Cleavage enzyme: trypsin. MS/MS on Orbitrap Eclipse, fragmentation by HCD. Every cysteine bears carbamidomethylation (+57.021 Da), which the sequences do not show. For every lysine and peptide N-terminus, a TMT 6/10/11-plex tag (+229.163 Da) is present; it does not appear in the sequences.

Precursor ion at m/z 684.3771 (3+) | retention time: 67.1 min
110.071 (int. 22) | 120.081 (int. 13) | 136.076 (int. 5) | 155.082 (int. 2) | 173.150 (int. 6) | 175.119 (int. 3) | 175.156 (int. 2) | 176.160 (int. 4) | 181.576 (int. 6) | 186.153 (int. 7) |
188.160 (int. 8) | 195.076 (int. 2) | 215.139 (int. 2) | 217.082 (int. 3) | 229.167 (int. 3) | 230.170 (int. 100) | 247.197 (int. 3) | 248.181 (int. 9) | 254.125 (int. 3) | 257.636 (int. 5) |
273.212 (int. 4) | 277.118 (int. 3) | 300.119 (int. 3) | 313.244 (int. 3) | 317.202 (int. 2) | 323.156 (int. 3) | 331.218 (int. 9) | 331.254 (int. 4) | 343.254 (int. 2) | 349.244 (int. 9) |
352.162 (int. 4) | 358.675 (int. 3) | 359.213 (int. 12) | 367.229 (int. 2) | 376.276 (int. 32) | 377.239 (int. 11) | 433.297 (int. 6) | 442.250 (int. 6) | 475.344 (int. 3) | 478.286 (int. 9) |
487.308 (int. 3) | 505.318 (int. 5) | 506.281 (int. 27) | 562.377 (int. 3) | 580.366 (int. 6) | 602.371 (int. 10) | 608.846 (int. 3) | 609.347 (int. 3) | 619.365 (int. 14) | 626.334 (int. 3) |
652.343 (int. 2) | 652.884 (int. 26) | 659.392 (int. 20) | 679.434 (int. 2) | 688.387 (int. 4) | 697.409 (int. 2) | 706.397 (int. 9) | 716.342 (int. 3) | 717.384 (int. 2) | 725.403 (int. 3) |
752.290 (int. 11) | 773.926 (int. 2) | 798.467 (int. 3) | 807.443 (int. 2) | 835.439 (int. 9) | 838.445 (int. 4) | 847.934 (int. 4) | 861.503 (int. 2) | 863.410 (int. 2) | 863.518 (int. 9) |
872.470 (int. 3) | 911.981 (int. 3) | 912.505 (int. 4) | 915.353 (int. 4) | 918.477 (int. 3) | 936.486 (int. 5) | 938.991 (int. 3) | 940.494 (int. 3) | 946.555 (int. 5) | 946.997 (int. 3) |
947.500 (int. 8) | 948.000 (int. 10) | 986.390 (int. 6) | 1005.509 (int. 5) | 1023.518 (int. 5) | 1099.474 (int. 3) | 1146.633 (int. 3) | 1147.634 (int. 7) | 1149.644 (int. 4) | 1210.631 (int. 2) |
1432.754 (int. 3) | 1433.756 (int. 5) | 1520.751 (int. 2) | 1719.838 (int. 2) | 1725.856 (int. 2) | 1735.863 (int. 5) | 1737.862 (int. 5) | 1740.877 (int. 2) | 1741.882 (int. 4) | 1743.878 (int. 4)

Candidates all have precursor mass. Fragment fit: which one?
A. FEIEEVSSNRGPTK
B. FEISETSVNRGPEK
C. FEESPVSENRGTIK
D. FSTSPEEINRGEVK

Answer: B
Compare the matched b and y ions: 5 for A, 13 for B, 5 for C and 4 for D.

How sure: 99%
Peak assignments:
| m/z | ion |
|---|---|
| 376.276 | y1 |
| 505.318 | y2 |
| 602.371 | y3 |
| 659.392 | y4 |
| 608.846 | y9(2+) |
| 1432.754 | y11 |
| 377.239 | b1 |
| 506.281 | b2 |
| 619.365 | b3 |
| 706.397 | b4 |
| 835.439 | b5 |
| 936.486 | b6 |
| 1023.518 | b7 |
| 487.308 | y2-H2O |
| 798.467 | y5-NH3 |
| 912.505 | y6-NH3 |
| 688.387 | b4-H2O |
| 918.477 | b6-H2O |
| 1005.509 | b7-H2O |
| 349.244 | a1 |
| 478.286 | a2 |
| 807.443 | a5 |
| 120.081 | immonium F |
| 230.170 | tag ion |
| 609.347 | y9(2+) isotope |
| 1433.756 | y11 isotope |